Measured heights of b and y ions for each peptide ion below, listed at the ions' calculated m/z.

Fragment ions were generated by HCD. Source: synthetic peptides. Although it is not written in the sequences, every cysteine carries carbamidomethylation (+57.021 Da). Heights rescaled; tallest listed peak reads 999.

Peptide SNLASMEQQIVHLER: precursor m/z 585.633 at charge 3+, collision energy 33
'202.0822','999' b2
'685.3483','461' y11(2+)
'554.3045','427' y4
'653.3729','394' y5
'720.8668','370' y12(2+)
'315.1663','280' b3
'766.4570','240' y6
'894.5156','198' y7
'641.8323','166' y10(2+)
'417.2456','163' y3
'1022.5742','137' y8
'777.4089','136' y13(2+)
'576.3120','126' y9(2+)
'304.1616','111' y2
'175.1190','110' y1
'1151.6167','89' y9
'511.7907','59' y8(2+)
'277.6559','25' y4(2+)
'447.7614','22' y7(2+)
'1282.6572','12' y10
'383.7321','12' y6(2+)
'1369.6892','12' y11
'473.2354','9' b5

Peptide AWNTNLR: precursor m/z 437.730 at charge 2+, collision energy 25
'617.3365','999' y5
'258.1237','352' b2
'503.2936','172' y4
'402.2459','56' y3
'402.2116','53' y6(2+)
'175.1190','40' y1
'372.1666','25' b3
'288.2030','19' y2
'803.4158','17' y6
'473.2143','6' b4
'309.1719','4' y5(2+)

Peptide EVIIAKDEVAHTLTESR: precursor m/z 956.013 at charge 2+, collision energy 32
'342.2024','999' b3
'229.1183','960' b2
'1257.6069','908' y11
'1456.7390','795' y13
'1385.7019','652' y12
'914.4690','559' y8
'728.8732','479' y13(2+)
'785.4152','454' y14(2+)
'1142.5801','448' y10
'843.4319','446' y7
'262.1510','335' y2
'1013.5374','323' y9
'841.9572','308' y15(2+)
'1569.8231','307' y14
'693.3546','304' y12(2+)
'455.2864','272' b4
'706.3730','256' y6
'492.2412','160' y4
'605.3253','136' y5
'769.4454','128' b7
'898.4880','118' b8
'175.1190','112' y1
'526.3235','88' b5
'629.3071','68' y11(2+)
'997.5565','66' b9
'391.1936','63' y3
'1205.6525','63' b11
'891.4915','51' y16(2+)
'1649.8745','48' b15
'1682.9072','46' y15
'1419.7842','29' b13
'1520.8319','27' b14